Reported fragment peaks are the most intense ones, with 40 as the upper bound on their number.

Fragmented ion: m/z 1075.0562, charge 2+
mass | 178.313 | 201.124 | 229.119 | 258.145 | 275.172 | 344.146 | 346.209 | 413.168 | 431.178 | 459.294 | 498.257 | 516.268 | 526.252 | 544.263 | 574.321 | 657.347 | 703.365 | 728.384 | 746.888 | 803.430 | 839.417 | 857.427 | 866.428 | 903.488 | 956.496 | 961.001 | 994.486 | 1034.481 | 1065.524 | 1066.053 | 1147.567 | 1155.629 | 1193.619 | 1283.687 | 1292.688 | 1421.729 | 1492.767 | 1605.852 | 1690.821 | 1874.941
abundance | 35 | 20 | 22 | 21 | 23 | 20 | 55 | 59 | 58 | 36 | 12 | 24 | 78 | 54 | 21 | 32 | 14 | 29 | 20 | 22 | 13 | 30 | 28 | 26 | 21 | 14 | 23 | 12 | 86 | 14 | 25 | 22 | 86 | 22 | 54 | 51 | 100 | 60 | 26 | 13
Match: DLDSIIAEVKAQYEDIAQK
ID confidence: near certain, 99%
Mass error: +1.3 ppm
Matched intensity: 94%
Bonds covered: 16 of 18
Protein: Keratin, type II cytoskeletal 1 (KRT1, P04264)
Annotated peaks: y2 = 275.172, y3 = 346.209, y4 = 459.294, y5 = 574.321, y6 = 703.365, y7 = 866.428, y8 = 994.486, y9 = 1065.524, y10 = 1193.619, y11 = 1292.688, y12 = 1421.729, y13 = 1492.767, y13(2+) = 746.888, y14 = 1605.852, y14(2+) = 803.430, y16(2+) = 903.488, y17(2+) = 961.001, b2 = 229.119, b3 = 344.146, b4 = 431.178, b5 = 544.263, b6 = 657.347, b7 = 728.384, b8 = 857.427, b9 = 956.496, b11 = 1155.629, b12 = 1283.687, b15 = 1690.821, b17 = 1874.941, y2-17 = 258.145, b4-18 = 413.168, b5-18 = 526.252, b8-18 = 839.417, a2 = 201.124, a5 = 516.268, precursor-18(2+) = 1066.053

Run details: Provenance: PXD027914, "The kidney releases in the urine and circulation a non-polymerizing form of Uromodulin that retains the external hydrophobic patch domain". The analysed material came from Homo sapiens. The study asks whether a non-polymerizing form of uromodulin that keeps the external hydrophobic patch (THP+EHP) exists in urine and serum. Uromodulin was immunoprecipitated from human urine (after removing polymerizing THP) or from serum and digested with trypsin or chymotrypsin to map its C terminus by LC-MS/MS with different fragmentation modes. Sample details: method: Orbitrap Fusion Lumos, chymotrypsin digest, EThcD. Peptides were produced with chymotrypsin as the protease. Precursors were fragmented using HCD.